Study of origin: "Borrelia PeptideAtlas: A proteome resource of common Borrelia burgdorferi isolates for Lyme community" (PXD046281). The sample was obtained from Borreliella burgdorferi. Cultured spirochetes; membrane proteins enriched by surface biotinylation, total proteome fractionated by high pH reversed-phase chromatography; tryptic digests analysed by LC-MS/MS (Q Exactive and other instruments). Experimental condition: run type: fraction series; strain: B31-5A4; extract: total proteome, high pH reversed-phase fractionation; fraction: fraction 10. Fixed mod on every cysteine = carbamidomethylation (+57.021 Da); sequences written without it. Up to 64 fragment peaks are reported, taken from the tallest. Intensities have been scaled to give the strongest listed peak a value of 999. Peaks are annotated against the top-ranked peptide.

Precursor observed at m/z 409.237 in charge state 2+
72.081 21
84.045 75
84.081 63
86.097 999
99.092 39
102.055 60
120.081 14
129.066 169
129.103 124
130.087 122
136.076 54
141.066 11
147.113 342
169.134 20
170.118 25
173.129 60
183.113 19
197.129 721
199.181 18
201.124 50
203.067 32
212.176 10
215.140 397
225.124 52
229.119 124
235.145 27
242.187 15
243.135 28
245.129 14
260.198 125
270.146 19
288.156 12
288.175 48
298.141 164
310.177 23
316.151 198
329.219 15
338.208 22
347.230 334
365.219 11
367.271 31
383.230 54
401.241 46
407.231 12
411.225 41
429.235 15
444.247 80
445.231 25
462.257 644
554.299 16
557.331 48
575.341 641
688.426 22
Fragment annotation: immonium K-NH3 at 84.081 | immonium L/I at 86.097 | a1 at 102.055 | y1-H2O at 129.103 | y1-NH3 at 130.087 | y1 at 147.113 | int. SL-CO at 173.129 | int. SL-H2O at 183.113 | int. SL at 201.124 | int. N(deam)S at 203.067 | a2 at 215.140 | b2-H2O at 225.124 | int. IN(deam) at 229.119 | y2-H2O at 242.187 | b2 at 243.135 | y2 at 260.198 | y5++ at 288.175 | int. IN(deam)S-H2O at 298.141 | int. IN(deam)S at 316.151 | y3-H2O at 329.219 | b3-H2O at 338.208 | y3 at 347.230 | int. IIN(deam)S at 429.235 | y4-H2O at 444.247 | y4-NH3 at 445.231 | y4 at 462.257 | y5-H2O at 557.331 | y5 at 575.341 | y6 at 688.426
Peptide candidates: {"(ac)-SIIN(deam)SLK": "99%"}
Mods: acetylation on the N-terminus and deamidation on N4 | Formula: C36H64N8O13 | Monoisotopic mass: 816.4593 Da